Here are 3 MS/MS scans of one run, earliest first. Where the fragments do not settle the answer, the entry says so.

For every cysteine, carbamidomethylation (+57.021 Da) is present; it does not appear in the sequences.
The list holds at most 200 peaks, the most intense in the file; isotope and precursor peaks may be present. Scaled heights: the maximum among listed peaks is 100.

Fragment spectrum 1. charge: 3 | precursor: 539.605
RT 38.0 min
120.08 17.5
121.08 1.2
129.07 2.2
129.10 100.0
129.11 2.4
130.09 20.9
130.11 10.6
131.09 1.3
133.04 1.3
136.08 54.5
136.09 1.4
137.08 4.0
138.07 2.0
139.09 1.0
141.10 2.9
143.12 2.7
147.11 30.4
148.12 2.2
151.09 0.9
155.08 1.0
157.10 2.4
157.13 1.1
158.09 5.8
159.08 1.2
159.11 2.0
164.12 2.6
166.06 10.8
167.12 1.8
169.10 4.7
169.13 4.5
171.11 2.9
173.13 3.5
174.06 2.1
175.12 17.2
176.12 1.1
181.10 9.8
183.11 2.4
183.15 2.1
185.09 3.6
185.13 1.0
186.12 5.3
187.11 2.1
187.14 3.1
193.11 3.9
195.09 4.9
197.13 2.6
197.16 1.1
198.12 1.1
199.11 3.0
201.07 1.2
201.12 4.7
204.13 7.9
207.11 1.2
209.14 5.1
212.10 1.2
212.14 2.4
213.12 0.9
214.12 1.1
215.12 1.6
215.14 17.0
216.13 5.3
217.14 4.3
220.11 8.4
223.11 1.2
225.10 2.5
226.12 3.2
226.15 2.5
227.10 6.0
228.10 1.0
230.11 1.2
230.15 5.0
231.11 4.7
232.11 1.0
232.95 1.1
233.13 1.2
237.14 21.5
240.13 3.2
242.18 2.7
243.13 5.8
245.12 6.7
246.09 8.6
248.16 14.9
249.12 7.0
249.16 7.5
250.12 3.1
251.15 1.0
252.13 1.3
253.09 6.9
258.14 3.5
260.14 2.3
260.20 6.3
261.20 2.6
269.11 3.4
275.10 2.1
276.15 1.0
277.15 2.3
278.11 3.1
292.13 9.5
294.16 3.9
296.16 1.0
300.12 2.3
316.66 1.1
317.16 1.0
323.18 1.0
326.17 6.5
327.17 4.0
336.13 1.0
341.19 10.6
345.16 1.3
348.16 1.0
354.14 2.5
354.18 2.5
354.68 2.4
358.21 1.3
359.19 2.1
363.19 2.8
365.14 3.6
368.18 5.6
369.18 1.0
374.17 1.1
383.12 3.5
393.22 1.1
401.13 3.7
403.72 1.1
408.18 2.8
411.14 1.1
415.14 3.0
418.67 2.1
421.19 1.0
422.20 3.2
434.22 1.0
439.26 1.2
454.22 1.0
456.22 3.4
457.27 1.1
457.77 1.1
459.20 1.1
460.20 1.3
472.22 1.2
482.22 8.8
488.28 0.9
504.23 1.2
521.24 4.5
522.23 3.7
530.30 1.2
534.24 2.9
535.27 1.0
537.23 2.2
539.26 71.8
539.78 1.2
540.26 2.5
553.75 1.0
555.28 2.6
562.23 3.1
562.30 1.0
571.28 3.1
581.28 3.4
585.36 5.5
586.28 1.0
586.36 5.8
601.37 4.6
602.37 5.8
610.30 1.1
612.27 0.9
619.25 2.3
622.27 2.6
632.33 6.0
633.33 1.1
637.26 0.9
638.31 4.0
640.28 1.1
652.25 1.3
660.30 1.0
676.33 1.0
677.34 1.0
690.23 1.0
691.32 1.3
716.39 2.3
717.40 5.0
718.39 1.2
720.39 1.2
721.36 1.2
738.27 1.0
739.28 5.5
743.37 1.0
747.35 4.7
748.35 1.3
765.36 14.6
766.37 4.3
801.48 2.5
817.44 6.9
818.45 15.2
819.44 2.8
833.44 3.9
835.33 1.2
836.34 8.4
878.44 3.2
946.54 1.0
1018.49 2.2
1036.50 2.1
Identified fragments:
147.11,y1 +K
204.13,y2 +G
341.19,y3 +H
456.22,y4 +D
555.28,y5 +V
354.68,y6^2 +H(ox)
765.36,y7 +G
878.44,y8 +I
1036.50,y10 +GT
237.14,b2 +VH
368.18,b3 +M
482.22,b4 +N
581.28,b5 +V
638.31,b6 +G
129.10,y1-18
130.09,y1-17
186.12,y2-18
187.11,y2-17
691.32,y6-17
747.35,y7-18
374.17,y7-18^2
1018.49,y10-18
721.36,b7-18
209.14,a2
240.13,internal VGT-18
258.14,internal VGT
345.16,internal MNV
130.11,y1-18 iso1
131.09,y1-17 iso1
148.12,y1 iso1
369.18,b3 iso1
748.35,y7-18 iso1
766.37,y7 iso1
Putative peptide: VHMNVGTIGH(ox)VDHGK
Estimated probability: 70%

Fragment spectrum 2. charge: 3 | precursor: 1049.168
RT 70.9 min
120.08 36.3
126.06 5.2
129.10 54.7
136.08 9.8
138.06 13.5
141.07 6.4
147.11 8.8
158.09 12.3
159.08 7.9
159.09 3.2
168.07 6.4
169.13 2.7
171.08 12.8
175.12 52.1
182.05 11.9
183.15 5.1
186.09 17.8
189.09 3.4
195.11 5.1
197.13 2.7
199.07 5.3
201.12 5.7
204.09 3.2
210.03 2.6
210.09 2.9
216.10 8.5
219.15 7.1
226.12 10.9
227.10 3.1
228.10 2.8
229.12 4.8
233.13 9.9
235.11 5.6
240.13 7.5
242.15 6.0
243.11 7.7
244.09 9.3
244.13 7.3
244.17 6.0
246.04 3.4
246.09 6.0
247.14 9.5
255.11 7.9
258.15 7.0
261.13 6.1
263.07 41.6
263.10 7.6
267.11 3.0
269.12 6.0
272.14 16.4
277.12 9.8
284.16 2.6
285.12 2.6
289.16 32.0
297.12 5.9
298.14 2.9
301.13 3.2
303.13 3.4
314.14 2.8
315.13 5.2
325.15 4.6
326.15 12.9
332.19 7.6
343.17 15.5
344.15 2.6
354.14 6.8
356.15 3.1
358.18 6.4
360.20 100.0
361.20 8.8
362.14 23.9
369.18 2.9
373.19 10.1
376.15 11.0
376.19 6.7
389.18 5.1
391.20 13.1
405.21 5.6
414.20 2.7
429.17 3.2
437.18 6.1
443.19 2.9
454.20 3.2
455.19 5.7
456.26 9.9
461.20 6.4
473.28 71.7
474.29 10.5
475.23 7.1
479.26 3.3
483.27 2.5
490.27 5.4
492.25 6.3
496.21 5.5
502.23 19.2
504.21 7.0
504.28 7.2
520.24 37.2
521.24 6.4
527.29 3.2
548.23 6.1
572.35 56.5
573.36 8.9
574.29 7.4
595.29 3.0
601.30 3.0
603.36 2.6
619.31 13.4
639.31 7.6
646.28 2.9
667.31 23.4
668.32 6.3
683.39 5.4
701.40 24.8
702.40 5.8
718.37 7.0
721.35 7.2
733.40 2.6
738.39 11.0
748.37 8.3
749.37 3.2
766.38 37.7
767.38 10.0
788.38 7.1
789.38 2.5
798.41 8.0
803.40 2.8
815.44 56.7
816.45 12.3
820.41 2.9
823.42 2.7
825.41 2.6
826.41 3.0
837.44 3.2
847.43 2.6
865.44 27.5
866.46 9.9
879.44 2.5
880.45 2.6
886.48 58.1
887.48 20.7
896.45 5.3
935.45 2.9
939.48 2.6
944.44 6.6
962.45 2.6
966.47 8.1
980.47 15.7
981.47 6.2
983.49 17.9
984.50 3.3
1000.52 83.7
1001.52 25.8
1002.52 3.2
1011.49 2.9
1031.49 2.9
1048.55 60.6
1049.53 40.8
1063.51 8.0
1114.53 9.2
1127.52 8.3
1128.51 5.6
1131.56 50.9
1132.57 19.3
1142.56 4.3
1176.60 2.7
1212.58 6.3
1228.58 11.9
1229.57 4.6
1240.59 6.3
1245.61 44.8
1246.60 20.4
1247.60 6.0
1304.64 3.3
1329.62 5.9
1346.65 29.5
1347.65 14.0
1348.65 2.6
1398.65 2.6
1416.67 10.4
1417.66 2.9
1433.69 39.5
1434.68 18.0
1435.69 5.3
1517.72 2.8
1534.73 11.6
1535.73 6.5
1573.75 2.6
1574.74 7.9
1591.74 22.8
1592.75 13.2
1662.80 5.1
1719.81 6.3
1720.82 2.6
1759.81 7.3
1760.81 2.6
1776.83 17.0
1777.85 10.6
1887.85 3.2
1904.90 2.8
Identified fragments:
175.12,y1 +R
289.16,y2 +N
360.20,y3 +A
473.28,y4 +I
572.35,y5 +V
701.40,y6 +E
815.44,y7 +N
886.48,y8 +A
1000.52,y9 +N
1131.56,y10 +M
1245.61,y11 +N
1346.65,y12 +T
1433.69,y13 +S
1534.73,y14 +T
1591.74,y15 +G
1662.80,y16 +A
1719.81,y17 +G
1776.83,y18 +G
1904.90,y19 +Q
263.10,b2 +FD
391.20,b3 +K
520.24,b4 +E
667.31,b5 +F
766.38,b6 +V
865.44,b7 +V
980.47,b8 +D
1127.52,b9 +M(ox)
1240.59,b10 +I
158.09,y1-17
272.14,y2-17
456.26,y4-17
683.39,y6-18
798.41,y7-17
983.49,y9-17
492.25,y9-17^2
1114.53,y10-17
1228.58,y11-17
1329.62,y12-17
1416.67,y13-17
1517.72,y14-17
1573.75,y15-18
1574.74,y15-17
1759.81,y18-17
1887.85,y19-17
944.44,y19-17^2
373.19,b3-18
502.23,b4-18
325.15,b5-18^2
748.37,b6-18
847.43,b7-18
1063.51,b9-64
1176.60,b10-64
235.11,a2
639.31,a5
738.39,a6
141.07,internal GT-18
159.08,internal GT
171.08,internal TS-18
186.09,internal QG
189.09,internal TS
201.12,internal EV-28
216.10,internal TN
219.15,internal FV-28
229.12,internal EV
233.13,internal M(ox)I-28
240.13,internal KE-18
242.15,internal IQ
243.11,internal QGG
244.09,internal NE
244.13,internal DK
246.09,internal NM
247.14,internal FV
258.15,internal KE
261.13,internal M(ox)I
263.07,internal DM(ox)
277.12,internal EF
285.12,internal STN-18
297.12,internal ANE-18
303.13,internal STN
315.13,internal ANE
358.18,internal EFV-18
362.14,internal VDM(ox)
376.19,internal EFV
389.18,internal M(ox)IQ
405.21,internal KEF
429.17,internal NANE
504.21,internal DM(ox)IQ
504.28,internal KEFV
120.08,Imm-F
361.20,y3 iso1
474.29,y4 iso1
521.24,b4 iso1
573.36,y5 iso1
668.32,b5 iso1
702.40,y6 iso1
749.37,b6-18 iso1
767.38,b6 iso1
887.48,y8 iso1
981.47,b8 iso1
984.50,y9-17 iso1
1001.52,y9 iso1
1002.52,y9 iso2
1128.51,b9 iso1
1132.57,y10 iso1
1246.60,y11 iso1
1247.60,y11 iso2
1347.65,y12 iso1
1348.65,y12 iso2
1417.66,y13-17 iso1
1434.68,y13 iso1
1435.69,y13 iso2
1535.73,y14 iso1
1592.75,y15 iso1
1720.82,y17 iso1
1760.81,y18-17 iso1
1777.85,y18 iso1
Putative peptide: FDKEFVVDM(ox)IQGGAGTSTNMNANEVIANR isolated at M+1
Estimated probability: 99%

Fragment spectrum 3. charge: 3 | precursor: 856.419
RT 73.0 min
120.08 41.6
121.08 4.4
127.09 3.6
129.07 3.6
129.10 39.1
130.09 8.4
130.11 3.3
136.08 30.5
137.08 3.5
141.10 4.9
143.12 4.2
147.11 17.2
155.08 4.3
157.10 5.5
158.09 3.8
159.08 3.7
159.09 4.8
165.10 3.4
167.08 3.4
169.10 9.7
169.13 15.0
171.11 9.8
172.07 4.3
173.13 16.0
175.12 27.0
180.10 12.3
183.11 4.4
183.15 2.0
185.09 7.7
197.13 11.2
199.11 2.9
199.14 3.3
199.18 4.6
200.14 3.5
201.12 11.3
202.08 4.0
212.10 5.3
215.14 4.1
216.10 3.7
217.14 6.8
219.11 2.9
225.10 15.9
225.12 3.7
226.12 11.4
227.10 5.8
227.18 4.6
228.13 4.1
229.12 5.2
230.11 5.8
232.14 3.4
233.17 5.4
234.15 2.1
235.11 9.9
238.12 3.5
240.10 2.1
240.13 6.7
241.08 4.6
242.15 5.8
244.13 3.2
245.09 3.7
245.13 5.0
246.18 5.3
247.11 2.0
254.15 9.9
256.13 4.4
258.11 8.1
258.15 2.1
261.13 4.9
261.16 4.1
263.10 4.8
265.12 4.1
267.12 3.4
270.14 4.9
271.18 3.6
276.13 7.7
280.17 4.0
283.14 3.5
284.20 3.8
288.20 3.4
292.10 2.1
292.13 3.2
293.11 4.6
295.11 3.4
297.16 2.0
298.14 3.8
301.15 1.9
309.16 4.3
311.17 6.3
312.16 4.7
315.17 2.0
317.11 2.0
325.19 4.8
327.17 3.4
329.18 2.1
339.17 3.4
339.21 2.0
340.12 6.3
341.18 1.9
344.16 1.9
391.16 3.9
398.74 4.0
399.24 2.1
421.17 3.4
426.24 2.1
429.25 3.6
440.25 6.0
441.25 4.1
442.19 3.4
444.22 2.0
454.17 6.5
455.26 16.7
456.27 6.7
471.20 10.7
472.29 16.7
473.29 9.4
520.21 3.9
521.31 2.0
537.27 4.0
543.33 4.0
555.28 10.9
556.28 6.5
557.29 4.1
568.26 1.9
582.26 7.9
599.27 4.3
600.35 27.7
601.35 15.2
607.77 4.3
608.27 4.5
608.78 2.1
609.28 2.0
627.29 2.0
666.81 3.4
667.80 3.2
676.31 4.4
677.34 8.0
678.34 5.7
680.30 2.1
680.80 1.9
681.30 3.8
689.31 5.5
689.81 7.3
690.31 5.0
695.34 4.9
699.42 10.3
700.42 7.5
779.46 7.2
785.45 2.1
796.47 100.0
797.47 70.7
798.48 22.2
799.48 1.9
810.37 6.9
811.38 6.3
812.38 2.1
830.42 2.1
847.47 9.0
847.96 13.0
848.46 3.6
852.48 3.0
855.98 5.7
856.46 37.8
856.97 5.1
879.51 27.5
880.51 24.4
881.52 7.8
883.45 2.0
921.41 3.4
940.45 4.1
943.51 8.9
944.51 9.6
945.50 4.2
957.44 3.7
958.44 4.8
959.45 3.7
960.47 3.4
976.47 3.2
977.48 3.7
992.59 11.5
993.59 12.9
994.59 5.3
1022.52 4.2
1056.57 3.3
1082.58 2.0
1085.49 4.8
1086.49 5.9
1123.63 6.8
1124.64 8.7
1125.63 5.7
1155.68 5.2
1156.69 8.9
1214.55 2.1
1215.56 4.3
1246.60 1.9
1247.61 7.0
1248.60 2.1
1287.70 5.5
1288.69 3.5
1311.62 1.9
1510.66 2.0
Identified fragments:
175.12,y1 +R
288.20,y2 +I
472.29,y4 +PS
543.33,y5 +A
600.35,y6 +G
699.42,y7 +V
796.47,y8 +P
398.74,y8^2
943.51,y9 +M(ox)
1056.57,y10 +I
225.10,b2 +HS
340.12,b3 +D
454.17,b4 +N
582.26,b5 +K
695.34,b6 +I
810.37,b7 +D
957.44,b8 +F
1085.49,b9 +Q
1214.55,b10 +E
607.77,b10^2
689.31,b11^2 +Y
158.09,y1-17
271.18,y2-17
455.26,y4-17
228.13,y4-17^2
779.46,y8-17
879.51,y9-64
992.59,y10-64
1123.63,y11-64
677.34,b6-18
339.17,b6-18^2
599.27,b10-17^2
680.30,b11-18^2
1086.49,b19-18^2
226.12,internal GAP
238.12,internal APS-18
254.15,internal PVG
256.13,internal APS
317.11,internal SDN
325.19,internal PVGA
344.16,internal M(ox)PV
391.16,internal DFQ
421.17,internal QEY
520.21,internal DFQE
120.08,Imm-F
136.08,Imm-Y
121.08,Imm-F iso1
137.08,Imm-Y iso1
399.24,y8^2 iso1
456.27,y4-17 iso1
601.35,y6 iso1
608.27,b10^2 iso1
608.78,b10^2 iso2
609.28,b10^2 iso3
678.34,b6-18 iso1
680.80,b11-18^2 iso1
681.30,b11-18^2 iso2
689.81,b11^2 iso1
690.31,b11^2 iso2
700.42,y7 iso1
797.47,y8 iso1
798.48,y8 iso2
799.48,y8 iso3
811.38,b7 iso1
812.38,b7 iso2
880.51,y9-64 iso1
881.52,y9-64 iso2
958.44,b8 iso1
993.59,y10-64 iso1
1124.64,y11-64 iso1
1215.56,b10 iso1
Putative peptide: HSDNKIDFQEYMIM(ox)PVGAPSIR isolated at M+3
Estimated probability: 75%
Lower-ranked matches: HSDNKIDFQEYM(ox)IMPVGAPSIR isolated at M+3 (confidence 25%)
Positional isomers that this scan does not fully resolve.

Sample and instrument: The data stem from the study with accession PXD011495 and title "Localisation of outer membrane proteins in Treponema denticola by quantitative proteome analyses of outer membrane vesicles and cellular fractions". The origin of the sample is Treponema denticola ATCC 35405. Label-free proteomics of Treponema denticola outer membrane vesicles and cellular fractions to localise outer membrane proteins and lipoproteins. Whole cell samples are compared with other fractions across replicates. Sample details: strain: ATCC 35405. The proteins were cleaved with trypsin. The spectra come from Q Exactive, and fragmentation was by HCD.